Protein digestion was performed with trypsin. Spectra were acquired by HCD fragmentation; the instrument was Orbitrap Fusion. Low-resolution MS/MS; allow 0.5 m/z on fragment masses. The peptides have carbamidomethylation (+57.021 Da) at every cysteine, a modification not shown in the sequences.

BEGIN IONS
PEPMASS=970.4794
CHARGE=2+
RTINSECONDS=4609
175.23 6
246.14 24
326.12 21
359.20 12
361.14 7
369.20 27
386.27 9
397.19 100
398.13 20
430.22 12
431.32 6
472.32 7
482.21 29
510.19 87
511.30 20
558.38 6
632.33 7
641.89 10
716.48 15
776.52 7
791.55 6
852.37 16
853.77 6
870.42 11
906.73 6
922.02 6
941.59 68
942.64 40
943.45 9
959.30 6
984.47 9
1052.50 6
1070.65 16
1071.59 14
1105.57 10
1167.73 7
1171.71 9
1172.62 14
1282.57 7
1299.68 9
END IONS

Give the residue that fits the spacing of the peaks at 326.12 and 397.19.
The two peaks differ by 71.07; this matches alanine (A), residue mass 71.04.

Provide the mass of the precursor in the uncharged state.
The value is 1938.944 Da, the product of (m/z − 1.00728) and 2.

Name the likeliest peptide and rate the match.
  (pyro)-QVDAIMQTEPQSAQAIAR (99%)

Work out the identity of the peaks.
y1 = 175.23, y2 = 246.14, b3 = 326.12, y3 = 359.20, a4 = 369.20, b4 = 397.19, b4 isotope = 398.13, y4 = 430.22, a5 = 482.21, b5 = 510.19, b5 isotope = 511.30, y5 = 558.38, y7 = 716.48, b8-H2O = 852.37, b8 = 870.42, y9 = 941.59, y9 isotope = 942.64, y10-H2O = 1052.50, y10 = 1070.65, y10 isotope = 1071.59, y11 = 1171.71, y12-NH3 = 1282.57, y12 = 1299.68

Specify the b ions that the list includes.
b3, b4, b5 and b8.

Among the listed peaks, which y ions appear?
y1, y2, y3, y4, y5, y7, y9, y10, y11 and y12.

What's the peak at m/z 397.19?
At m/z 397.19 the ion is b4, which denotes the first 4 residues (QVDA), charge 1+.